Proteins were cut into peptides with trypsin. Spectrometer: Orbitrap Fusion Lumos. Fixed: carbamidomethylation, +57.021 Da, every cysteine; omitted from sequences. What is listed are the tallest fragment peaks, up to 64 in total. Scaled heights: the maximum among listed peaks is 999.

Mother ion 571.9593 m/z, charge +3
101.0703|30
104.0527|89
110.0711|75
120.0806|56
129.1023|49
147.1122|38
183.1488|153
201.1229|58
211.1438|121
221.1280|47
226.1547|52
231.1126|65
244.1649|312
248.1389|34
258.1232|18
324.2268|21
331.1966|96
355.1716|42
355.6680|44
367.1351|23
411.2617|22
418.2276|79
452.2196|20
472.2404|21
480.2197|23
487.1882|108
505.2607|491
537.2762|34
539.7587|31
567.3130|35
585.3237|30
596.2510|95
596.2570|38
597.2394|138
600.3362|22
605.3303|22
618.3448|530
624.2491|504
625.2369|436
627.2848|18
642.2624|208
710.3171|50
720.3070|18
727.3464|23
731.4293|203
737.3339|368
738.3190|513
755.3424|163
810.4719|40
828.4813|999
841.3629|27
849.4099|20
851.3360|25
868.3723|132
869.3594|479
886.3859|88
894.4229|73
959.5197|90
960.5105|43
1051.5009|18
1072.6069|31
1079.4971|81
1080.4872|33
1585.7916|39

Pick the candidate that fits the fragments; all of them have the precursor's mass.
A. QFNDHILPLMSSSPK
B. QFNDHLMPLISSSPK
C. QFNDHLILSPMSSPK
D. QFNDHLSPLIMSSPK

QFNDHLMPLISSSPK, choice B. Matches (b and y ions) = 11 for A, 15 for B, 10 for C and 10 for D.

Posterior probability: 99%
Identified fragments:
101.0703  a1
104.0527  imm M
110.0711  imm H
120.0806  imm F
129.1023  y1-H2O
147.1122  y1
183.1488  int PL-CO
201.1229  int IS
211.1438  int PL
226.1547  y2-H2O
244.1649  y2
248.1389  a2
258.1232  b2-H2O
324.2268  int PLI
331.1966  y3
367.1351  int NDH
411.2617  int PLIS
418.2276  y4
480.2197  int NDHL
487.1882  b4-H2O
505.2607  y5
539.7587  b9-H2O²⁺
585.3237  int PLISSS
600.3362  y6-H2O
605.3303  y11²⁺
618.3448  y6
624.2491  b5-H2O
625.2369  b5-NH3
642.2624  b5
727.3464  b13-NH3²⁺
731.4293  y7
737.3339  b6-H2O
738.3190  b6-NH3
755.3424  b6
810.4719  y8-H2O
828.4813  y8
868.3723  b7-H2O
869.3594  b7-NH3
886.3859  b7
959.5197  y9
1072.6069  y10
1079.4971  b9-NH3
1585.7916  y14